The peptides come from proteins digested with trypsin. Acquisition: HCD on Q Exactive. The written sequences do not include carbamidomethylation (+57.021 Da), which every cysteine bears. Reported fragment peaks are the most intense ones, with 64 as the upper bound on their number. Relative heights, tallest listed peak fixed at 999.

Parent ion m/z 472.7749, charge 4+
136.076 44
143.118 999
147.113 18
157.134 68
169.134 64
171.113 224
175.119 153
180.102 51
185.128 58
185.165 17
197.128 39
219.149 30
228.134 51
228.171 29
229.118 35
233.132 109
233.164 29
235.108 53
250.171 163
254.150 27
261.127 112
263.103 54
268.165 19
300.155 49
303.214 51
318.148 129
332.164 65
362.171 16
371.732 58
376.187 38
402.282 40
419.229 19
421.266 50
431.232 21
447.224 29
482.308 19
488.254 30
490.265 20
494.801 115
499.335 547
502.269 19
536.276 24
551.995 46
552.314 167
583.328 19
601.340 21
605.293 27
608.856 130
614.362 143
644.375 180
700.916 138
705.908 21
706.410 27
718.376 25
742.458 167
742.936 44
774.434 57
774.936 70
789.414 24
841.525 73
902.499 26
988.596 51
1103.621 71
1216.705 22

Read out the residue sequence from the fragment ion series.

The 4+ precursor at m/z 472.7749 corresponds to a neutral mass of 1887.070 Da.

y ladder as read from the C-terminus, with water plus a proton (19.018) as the base:
y1 175.119: +156.101 = R
y2 303.214: +128.095 = K
y3 402.282: +99.068 = V
y4 499.335: +97.053 = P
y5 614.362: +115.027 = D
y6 742.458: +128.096 = K
y7 841.525: +99.067 = V
y8 988.596: +147.071 = F
y9 1103.621: +115.025 = D
y10 1216.705: +113.084 = L/I
Delta mass, final y ion to intact peptide (MH+): 671.37 = a stretch of undetermined residues

In the b series, reading runs from the N-terminus and begins at a proton (1.007):
b2 171.113: +170.106 = a gap that fits A + V, or G + L/I (order open)
b3 228.134: +57.021 = G
b5 488.254: +260.120 = a gap that fits L/I + M(+15.99), or P + Y (order open)
b6 601.340: +113.086 = L/I

From b 601.340, y 1216.705 and the neutral mass: 71.04 = A

These singly charged ions give only part of the sequence: [170.106]G[260.120]LALDFVKDPVKR. Any L could be I.

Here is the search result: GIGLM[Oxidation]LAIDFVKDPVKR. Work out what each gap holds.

170.106 Da is GI, whose residues add up to 170.106.
260.120 Da is LM[Oxidation], whose residues add up to 260.119.
Its calculated mass is 1887.065 Da, and the precursor gives 1887.070.

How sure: 99%
Peak labels: 175.119 is y1, 303.214 is y2, 402.282 is y3, 499.335 is y4, 250.171 is y4²⁺, 614.362 is y5, 742.458 is y6, 371.732 is y6²⁺, 841.525 is y7, 421.266 is y7²⁺, 988.596 is y8, 494.801 is y8²⁺, 1103.621 is y9, 552.314 is y9²⁺, 1216.705 is y10, 608.856 is y10²⁺, 644.375 is y11²⁺, 700.916 is y12²⁺, 774.434 is y13²⁺, 171.113 is b2, 228.134 is b3, 488.254 is b5, 601.340 is b6, 482.308 is y4-NH3, 583.328 is b6-H2O, 143.118 is a2, 157.134 is int(LA-CO), 169.134 is int(PV-CO), 185.128 is int(LA), 197.128 is int(PV), 228.171 is int(VK), 229.118 is int(ID), 233.132 is int(LM[Oxidation]-CO), 235.108 is int(DF-CO), 261.127 is int(LM[Oxidation]), 263.103 is int(DF), 300.155 is int(AID), 318.148 is int(GLM[Oxidation]), 332.164 is int(M[Oxidation]LA), 362.171 is int(DFV), 376.187 is int(IDF), 431.232 is int(IGLM[Oxidation]), 447.224 is int(AIDF), 490.265 is int(DFVK), 774.936 is y13²⁺+i